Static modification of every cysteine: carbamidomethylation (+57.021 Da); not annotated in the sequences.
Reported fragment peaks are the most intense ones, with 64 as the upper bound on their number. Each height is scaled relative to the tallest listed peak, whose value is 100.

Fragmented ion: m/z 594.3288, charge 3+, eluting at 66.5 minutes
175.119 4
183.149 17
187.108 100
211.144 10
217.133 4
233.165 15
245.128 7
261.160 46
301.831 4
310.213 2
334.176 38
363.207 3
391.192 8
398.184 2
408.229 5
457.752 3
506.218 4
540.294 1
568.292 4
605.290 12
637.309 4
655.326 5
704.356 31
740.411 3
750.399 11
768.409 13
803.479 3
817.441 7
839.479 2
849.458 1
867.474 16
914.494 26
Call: M[Oxidation]LHGLSLVPIVVDSER, 99%
Modifications: oxidation on M1
Formula: C78H133N21O24S
Precursor error: +5.2 ppm
Protein: histidine kinase (SMACR_00616, A0A8S8ZHC5)
Position in protein: 976-991
Organism: Sordaria macrospora
Measured neutral mass: 1779.965 Da
Residues the ladder does not order: M1-H3, G4-L5, S14-E15
Ions assigned: y6 704.36, y8 914.49, b8 867.47, b7 768.41, y5 605.29, b7-18 750.40, y3 391.19, y7 817.44, b6 655.33, y4 506.22, b6-18 637.31, b5 568.29, y1 175.12, y8^2 457.75, b8-64 803.48, a7 740.41, a8 839.48, int. LVP 310.21, b3 398.18, b8-18 849.46, a5 540.29

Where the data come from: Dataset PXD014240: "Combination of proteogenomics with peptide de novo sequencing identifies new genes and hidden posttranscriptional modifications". Organism of origin: Sordaria macrospora. Proteogenomics study refining the genome annotation of the model fungus Sordaria macrospora by combining database searches, six-frame translation and de novo peptide sequencing. Wild-type mycelium was grown in different media (BMM, CM, SWG) and for different times (2 to 7 days) to cover developmental and physiological states, including detection of A-to-I RNA editing events. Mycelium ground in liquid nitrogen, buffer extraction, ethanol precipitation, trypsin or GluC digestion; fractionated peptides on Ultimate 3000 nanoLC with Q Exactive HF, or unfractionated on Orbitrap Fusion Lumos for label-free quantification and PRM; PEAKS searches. Conditions of this sample: strain: R19027 (wild type); genotype: wild type; genome: PRJNA391581; material: mycelium; time: 7 days; medium: BMM liquid medium; method: trypsin digestion, pH 8. Digested with trypsin.